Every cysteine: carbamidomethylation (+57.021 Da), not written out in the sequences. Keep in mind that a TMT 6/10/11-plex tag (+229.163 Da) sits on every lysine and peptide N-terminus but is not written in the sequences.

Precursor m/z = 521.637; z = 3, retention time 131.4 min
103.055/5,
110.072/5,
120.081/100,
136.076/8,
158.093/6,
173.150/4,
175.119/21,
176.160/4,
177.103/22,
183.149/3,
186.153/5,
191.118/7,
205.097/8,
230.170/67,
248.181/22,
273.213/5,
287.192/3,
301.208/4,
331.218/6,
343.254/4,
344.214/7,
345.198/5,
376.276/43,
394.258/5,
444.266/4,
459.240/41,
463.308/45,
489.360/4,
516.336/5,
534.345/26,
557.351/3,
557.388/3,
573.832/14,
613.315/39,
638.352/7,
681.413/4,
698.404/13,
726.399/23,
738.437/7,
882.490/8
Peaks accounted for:
120.081: immonium F
177.103: internal-GF-CO
205.097: internal-GF
230.170: whole tag
344.214: b1+
376.276: y1+
459.240: b2+
463.308: y2+
516.336: y3-H2O+
534.345: y3+
613.315: b4+
681.413: y4+
698.404: a5+
726.399: b5+
738.437: y5+
882.490: b7+
Best match: NDPGLVGFASK
Confidence: 99%
Other candidates: none
Formula: C65[13C]8H117N15[15N]2O20
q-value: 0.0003
Measured neutral mass: 1561.889 Da

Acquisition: The sample was taken from Emiliania huxleyi. Proteins were proteolysed with trypsin. MS2 spectra: HCD, acquired on Q Exactive HF.